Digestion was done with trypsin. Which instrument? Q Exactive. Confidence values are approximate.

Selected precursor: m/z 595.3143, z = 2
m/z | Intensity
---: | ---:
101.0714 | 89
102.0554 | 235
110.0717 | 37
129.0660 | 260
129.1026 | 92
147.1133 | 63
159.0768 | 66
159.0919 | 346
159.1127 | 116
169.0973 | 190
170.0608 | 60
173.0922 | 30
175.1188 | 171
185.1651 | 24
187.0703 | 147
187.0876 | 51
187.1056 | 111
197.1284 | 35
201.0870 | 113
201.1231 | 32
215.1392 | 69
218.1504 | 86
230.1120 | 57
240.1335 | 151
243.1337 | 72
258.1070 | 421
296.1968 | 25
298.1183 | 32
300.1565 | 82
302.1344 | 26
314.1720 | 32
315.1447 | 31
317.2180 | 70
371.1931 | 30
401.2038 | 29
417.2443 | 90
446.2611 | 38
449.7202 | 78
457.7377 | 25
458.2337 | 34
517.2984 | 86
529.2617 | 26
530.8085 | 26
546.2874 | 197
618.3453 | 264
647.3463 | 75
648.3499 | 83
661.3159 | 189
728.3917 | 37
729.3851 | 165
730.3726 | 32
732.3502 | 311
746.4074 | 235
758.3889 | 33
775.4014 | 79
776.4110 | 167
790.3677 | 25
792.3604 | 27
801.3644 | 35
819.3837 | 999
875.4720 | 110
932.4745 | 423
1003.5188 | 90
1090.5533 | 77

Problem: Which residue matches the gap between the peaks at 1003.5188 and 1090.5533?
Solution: Gap: 87.0345 | Match: serine (S) | Residue mass: 87.0320

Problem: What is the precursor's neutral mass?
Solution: Evaluating 2 × (m/z − 1.00728) gives 1188.614 Da.

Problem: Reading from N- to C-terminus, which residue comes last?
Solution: K, lysine.

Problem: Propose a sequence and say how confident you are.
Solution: VSAWQTAEVAK
Reliability: confident
Other contenders: none

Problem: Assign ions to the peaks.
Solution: y8 at 932.4745; imm(W) at 159.0919; y6 at 618.3453; imm(E) at 102.0554; y7 at 746.4074; b2-H2O at 169.0973; y7-NH3 at 729.3851; b3-H2O at 240.1335; a2 at 159.1127; b2 at 187.1056; y1-H2O at 129.1026; y9 at 1003.5188; imm(Q) at 101.0714; y5 at 517.2984; y2 at 218.1504; AEV internal at 300.1565; y10 at 1090.5533; y3 at 317.2180; y1 at 147.1133; y4 at 446.2611; y7-H2O at 728.3917; y8-NH3²⁺ at 458.2337; y2-NH3 at 201.1231; AEVA internal at 371.1931; TAEV internal at 401.2038; TAE internal at 302.1344; y8-H2O²⁺ at 457.7377

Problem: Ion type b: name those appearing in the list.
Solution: b2.